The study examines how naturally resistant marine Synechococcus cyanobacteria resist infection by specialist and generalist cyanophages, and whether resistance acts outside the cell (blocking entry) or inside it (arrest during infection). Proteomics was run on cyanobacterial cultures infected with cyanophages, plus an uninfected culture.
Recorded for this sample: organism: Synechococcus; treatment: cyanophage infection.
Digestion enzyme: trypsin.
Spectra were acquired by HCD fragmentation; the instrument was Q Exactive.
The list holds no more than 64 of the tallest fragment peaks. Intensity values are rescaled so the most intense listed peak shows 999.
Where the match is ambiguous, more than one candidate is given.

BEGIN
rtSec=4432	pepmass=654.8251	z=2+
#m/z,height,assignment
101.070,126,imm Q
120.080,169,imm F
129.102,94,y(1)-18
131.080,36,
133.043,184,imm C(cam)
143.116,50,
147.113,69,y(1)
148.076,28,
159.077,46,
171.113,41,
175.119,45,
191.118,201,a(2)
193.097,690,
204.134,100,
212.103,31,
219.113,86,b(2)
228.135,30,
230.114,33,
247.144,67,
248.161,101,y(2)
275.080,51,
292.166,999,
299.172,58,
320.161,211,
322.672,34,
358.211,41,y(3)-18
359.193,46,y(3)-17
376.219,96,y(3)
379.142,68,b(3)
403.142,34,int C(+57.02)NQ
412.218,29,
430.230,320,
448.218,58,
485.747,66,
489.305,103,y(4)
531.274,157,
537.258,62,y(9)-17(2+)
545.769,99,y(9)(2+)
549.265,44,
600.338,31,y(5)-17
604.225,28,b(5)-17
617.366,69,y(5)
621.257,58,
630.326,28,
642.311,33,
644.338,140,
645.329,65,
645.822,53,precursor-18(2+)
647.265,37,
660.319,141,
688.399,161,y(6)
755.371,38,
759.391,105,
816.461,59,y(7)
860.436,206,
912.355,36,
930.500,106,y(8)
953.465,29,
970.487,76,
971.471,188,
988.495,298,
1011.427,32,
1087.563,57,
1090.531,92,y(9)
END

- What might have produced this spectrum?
  AFC(+57.02)NQAQIQTK
Chance of being right: 99%

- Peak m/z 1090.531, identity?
  That peak, m/z 1090.531, is y(9): the last 9 residues (CNQAQIQTK), charge 1+.

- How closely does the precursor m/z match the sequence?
  Compared with the calculated m/z (654.8219), the error amounts to +4.9 ppm.